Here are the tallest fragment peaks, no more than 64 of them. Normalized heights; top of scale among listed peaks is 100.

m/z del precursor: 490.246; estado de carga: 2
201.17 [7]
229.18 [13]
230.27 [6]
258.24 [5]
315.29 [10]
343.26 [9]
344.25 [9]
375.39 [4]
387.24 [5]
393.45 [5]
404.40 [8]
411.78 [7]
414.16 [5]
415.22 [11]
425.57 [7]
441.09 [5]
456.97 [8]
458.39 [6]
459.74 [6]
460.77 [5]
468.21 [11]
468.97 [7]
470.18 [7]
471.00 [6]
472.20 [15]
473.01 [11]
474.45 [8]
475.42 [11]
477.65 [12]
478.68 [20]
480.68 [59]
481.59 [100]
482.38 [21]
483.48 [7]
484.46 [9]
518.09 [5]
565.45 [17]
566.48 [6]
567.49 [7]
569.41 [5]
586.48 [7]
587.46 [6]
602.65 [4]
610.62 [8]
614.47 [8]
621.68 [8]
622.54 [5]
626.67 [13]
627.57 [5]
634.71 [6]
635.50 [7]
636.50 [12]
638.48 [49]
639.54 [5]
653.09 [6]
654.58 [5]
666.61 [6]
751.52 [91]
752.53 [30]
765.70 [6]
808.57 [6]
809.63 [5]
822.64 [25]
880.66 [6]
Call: VEDAATAFR [0.98]
Formula: C42H66N12O15 | Calculated mass: 978.4771 Da | Intensity explained: 40% | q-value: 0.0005 | Measured neutral mass: 978.477 Da
Fragment matches:
201.17 [7] "a2"
229.18 [13] "b2"
230.27 [6] "none"
258.24 [5] "none"
315.29 [10] "none"
343.26 [9] "none"
344.25 [9] "b3"
375.39 [4] "y3-H2O"
387.24 [5] "none"
393.45 [5] "y3"
404.40 [8] "none"
411.78 [7] "none"
414.16 [5] "none"
415.22 [11] "b4"
425.57 [7] "none"
441.09 [5] "none"
456.97 [8] "none"
458.39 [6] "none"
459.74 [6] "none"
460.77 [5] "none"
468.21 [11] "b5-H2O"
468.97 [7] "none"
470.18 [7] "none"
471.00 [6] "none"
472.20 [15] "none"
473.01 [11] "none"
474.45 [8] "none"
475.42 [11] "none"
477.65 [12] "none"
478.68 [20] "none"
480.68 [59] "none"
481.59 [100] "prec-H2O++"
482.38 [21] "none"
483.48 [7] "none"
484.46 [9] "none"
518.09 [5] "none"
565.45 [17] "y5"
566.48 [6] "y5 isotope"
567.49 [7] "none"
569.41 [5] "b6-H2O"
586.48 [7] "none"
587.46 [6] "none"
602.65 [4] "none"
610.62 [8] "none"
614.47 [8] "none"
621.68 [8] "none"
622.54 [5] "none"
626.67 [13] "none"
627.57 [5] "none"
634.71 [6] "none"
635.50 [7] "none"
636.50 [12] "y6"
638.48 [49] "none"
639.54 [5] "none"
653.09 [6] "none"
654.58 [5] "none"
666.61 [6] "none"
751.52 [91] "y7"
752.53 [30] "y7 isotope"
765.70 [6] "none"
808.57 [6] "none"
809.63 [5] "none"
822.64 [25] "none"
880.66 [6] "none"

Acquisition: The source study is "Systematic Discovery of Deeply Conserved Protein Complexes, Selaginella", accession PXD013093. This one is from Selaginella moellendorffii. Recorded for this sample: run type: fraction series; material: green tissue; extract: native protein extract, size exclusion chromatography; fraction: SEC fraction 23. Enzyme used for proteolysis: trypsin. Measured on Orbitrap Fusion Lumos. The fragment scans are low resolution (about ±0.5 m/z).